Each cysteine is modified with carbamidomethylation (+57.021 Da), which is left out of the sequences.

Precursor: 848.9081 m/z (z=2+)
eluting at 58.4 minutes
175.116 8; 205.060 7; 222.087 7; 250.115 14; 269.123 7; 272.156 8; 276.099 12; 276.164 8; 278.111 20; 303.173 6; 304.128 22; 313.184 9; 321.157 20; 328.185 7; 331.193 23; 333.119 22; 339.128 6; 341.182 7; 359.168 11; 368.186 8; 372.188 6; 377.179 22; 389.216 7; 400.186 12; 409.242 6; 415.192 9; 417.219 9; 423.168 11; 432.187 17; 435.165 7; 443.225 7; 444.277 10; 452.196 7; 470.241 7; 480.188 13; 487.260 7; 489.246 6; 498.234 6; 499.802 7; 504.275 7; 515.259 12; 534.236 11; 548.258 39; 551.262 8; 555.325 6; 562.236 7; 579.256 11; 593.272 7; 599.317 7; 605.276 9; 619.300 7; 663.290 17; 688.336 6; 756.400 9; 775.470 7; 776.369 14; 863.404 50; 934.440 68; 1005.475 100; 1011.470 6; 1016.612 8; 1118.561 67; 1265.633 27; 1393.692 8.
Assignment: VGM[Oxidation]QFLAASLDMNQR
Reliability: secure, 99%
Chemical formula: C71H117N21O23S2 | Calculated mass: 1695.8073 Da | Mass error: -3.3 ppm | Organism: Pseudomonas phage
Marked peaks: 1005.48 is y9; 934.44 is y8; 1118.56 is y10; 863.40 is y7; 548.26 is y4; 1265.63 is y11; 333.12 is internal GM[Oxidation]Q; 304.13 is b3; 663.29 is y5; 432.19 is b4; 776.37 is y6; 480.19 is internal GM[Oxidation]QF; 515.26 is b5-CH4SO; 276.10 is internal M[Oxidation]Q; 579.26 is b5; 423.17 is internal M[Oxidation]QF; 417.22 is y3; 1393.69 is y12; 551.26 is y10-NH3²⁺; 175.12 is y1; 389.22 is internal QFL; 562.24 is b5-NH3; 303.17 is y2; 688.34 is y12-H2O²⁺

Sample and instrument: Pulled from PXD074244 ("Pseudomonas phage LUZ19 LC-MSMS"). Material from Pseudomonas phage LUZ19 was analysed. Cleaved with trypsin. Instrument = impact II.